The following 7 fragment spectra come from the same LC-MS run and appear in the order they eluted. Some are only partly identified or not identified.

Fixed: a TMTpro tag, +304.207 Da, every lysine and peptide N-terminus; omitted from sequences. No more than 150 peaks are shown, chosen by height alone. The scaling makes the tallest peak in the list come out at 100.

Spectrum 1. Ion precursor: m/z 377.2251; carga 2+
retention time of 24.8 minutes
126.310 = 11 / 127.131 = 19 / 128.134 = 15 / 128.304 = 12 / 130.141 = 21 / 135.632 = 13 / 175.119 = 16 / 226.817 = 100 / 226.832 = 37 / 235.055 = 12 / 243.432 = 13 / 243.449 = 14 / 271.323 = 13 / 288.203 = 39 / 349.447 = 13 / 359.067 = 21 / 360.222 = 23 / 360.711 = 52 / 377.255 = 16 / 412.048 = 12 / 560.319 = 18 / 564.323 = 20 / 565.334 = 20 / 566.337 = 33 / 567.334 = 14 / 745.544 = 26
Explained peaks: no ion series assigned
Candidate peptides: no confident match

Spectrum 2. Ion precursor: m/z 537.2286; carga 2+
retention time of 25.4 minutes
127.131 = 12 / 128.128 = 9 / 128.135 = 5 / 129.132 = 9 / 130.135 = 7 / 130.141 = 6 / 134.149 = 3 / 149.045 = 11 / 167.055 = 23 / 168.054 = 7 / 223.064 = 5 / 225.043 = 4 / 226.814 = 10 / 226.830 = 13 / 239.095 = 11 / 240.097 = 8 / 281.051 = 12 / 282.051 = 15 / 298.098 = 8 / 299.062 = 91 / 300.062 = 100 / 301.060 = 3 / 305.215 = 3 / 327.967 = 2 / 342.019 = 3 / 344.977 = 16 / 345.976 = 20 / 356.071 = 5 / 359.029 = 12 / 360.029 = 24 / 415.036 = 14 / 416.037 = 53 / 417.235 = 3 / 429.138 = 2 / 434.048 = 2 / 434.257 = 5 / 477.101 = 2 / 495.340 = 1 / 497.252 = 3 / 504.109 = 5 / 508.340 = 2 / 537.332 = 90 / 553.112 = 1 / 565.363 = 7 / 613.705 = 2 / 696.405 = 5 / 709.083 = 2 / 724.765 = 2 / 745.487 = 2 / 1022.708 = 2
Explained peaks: no ion series assigned
Candidate peptides: not identified

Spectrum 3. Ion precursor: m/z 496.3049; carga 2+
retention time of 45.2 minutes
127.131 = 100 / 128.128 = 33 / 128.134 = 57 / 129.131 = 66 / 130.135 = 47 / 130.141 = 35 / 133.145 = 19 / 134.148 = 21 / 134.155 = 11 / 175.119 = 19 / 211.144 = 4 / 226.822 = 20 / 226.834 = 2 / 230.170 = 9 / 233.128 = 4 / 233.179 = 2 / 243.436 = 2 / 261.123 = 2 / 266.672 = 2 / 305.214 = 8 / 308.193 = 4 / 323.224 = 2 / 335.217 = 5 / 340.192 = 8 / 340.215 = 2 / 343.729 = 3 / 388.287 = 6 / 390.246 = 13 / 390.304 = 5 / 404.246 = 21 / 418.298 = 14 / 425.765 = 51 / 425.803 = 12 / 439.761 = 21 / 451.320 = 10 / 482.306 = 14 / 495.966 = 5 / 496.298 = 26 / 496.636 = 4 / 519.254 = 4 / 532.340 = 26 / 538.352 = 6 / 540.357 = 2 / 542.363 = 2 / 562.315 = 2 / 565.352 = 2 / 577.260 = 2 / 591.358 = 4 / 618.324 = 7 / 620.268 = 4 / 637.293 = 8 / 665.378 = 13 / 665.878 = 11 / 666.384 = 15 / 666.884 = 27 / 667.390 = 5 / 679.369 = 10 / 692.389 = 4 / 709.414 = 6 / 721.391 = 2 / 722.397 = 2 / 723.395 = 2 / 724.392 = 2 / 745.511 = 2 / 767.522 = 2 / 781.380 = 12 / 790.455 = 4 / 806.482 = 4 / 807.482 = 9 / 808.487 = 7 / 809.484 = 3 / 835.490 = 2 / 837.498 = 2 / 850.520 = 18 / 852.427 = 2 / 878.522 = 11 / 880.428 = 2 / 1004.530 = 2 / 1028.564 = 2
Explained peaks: no ion series assigned
Candidate peptides: unknown

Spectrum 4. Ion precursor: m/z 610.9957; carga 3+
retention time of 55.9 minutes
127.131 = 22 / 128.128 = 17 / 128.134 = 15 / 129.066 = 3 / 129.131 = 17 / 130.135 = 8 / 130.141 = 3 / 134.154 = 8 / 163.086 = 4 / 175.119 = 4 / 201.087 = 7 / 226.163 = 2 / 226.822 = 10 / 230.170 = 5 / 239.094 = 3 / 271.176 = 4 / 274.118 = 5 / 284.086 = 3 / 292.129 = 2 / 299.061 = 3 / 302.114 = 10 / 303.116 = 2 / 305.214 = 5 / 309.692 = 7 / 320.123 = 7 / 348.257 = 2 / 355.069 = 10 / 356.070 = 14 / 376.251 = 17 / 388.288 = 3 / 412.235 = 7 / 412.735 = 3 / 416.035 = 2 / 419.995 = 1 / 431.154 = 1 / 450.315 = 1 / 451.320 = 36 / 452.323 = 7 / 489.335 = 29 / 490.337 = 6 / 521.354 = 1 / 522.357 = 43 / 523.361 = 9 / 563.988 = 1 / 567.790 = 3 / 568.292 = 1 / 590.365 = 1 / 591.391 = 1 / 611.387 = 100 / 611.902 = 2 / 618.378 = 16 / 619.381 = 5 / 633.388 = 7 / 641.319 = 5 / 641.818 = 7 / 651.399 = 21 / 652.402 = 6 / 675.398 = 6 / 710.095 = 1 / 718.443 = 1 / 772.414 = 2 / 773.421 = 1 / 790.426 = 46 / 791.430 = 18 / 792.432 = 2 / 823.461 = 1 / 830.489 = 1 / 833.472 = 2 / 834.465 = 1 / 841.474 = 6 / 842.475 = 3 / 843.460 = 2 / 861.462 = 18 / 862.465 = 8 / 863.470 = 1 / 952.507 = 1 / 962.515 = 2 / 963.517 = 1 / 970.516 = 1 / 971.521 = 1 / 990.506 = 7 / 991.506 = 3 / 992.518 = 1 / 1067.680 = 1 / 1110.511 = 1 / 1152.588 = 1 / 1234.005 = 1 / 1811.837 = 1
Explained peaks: no ion series assigned
Candidate peptides: no reliable match

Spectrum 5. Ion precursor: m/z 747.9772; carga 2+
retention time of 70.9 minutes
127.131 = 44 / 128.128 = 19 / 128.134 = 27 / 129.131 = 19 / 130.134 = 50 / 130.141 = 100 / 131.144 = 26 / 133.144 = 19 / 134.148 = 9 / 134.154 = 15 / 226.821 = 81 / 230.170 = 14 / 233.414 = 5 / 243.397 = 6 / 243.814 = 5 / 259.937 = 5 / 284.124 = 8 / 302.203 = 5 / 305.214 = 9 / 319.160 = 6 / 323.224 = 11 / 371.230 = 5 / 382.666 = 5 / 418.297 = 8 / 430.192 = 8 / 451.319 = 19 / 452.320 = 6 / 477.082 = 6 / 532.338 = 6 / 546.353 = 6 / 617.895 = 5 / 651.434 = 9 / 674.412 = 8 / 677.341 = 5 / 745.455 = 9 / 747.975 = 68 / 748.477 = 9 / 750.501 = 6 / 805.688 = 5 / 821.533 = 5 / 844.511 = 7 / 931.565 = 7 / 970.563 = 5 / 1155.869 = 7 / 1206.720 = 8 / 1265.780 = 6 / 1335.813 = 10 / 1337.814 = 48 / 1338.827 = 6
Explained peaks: 127.131 reporter ion, 128.128 reporter ion, 128.134 reporter ion, 129.131 reporter ion, 130.134 reporter ion, 130.141 reporter ion, 131.144 reporter ion, 133.144 reporter ion, 134.148 reporter ion, 134.154 reporter ion, 305.214 cleaved tag, 451.319 y1, 452.320 y1 M+1, 651.434 y3, 674.412 b3, 745.455 b4, 747.975 precursor++, 748.477 precursor++ M+1, 750.501 y4, 821.533 y5, 844.511 b5, 931.565 b6
Candidate peptides:
#1 QQIAVSLK, 80%
#2 other, 20%

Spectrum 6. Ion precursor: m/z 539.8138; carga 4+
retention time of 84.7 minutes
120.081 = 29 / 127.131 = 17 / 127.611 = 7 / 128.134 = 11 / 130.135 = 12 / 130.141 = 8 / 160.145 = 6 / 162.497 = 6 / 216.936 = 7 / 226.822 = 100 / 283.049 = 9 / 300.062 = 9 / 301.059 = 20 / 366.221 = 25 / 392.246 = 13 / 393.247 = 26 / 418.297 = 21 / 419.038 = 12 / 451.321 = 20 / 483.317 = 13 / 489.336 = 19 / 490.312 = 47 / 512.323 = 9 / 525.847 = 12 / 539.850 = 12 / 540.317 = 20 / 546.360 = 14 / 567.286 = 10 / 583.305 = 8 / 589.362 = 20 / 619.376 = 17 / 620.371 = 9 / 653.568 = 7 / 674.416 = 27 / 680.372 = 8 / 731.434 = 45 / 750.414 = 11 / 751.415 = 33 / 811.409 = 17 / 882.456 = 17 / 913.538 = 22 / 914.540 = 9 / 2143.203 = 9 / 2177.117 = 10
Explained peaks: no ion series assigned
Candidate peptides: unknown

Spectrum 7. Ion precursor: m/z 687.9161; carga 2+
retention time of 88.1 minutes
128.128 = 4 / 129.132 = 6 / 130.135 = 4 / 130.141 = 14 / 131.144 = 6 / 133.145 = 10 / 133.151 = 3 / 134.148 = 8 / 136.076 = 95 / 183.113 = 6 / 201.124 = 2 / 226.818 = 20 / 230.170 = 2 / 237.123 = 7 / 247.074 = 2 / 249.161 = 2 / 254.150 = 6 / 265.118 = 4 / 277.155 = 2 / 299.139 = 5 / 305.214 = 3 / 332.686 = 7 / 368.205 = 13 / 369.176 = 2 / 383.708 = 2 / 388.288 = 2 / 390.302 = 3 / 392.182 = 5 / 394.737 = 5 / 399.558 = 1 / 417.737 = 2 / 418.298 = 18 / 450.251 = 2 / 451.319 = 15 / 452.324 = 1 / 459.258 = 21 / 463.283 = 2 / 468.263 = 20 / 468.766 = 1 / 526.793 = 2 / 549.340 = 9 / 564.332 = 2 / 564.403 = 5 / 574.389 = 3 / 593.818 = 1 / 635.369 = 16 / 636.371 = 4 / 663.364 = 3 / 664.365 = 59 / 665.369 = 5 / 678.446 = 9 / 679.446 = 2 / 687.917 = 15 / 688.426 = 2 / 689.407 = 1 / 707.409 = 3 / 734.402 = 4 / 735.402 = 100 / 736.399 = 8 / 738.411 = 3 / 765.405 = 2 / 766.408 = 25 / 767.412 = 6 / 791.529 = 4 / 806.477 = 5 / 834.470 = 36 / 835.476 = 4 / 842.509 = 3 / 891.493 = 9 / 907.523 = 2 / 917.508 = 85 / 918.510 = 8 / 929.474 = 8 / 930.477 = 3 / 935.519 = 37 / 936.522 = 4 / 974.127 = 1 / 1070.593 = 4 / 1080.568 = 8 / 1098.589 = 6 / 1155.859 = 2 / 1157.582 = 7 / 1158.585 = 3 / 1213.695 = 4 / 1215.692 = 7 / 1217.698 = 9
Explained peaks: no ion series assigned
Candidate peptides: not identified
A peptide near this m/z would explain some peaks: GTTAMYLDLINIK [z=3] - 451.319 y1, 463.283 b2, 564.332 b3, 564.403 y2, 635.369 b4, 678.446 y3, 766.408 b5, 791.529 y4, 929.474 b6, 1157.582 b8

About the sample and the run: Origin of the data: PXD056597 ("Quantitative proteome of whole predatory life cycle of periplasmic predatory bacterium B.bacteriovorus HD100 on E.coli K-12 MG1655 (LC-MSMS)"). Source organism: Bdellovibrio bacteriovorus HD100. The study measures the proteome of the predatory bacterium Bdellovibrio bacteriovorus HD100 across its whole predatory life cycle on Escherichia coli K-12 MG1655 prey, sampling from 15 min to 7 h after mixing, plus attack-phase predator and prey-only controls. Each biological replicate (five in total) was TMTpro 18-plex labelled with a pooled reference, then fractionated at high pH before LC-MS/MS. Sample conditions: strain: HD100 and K-12 MG1655; material: cell pellet; genotype: wild type; medium: Ca/HEPES buffer. Enzyme: trypsin. MS/MS acquired on Orbitrap Fusion Lumos.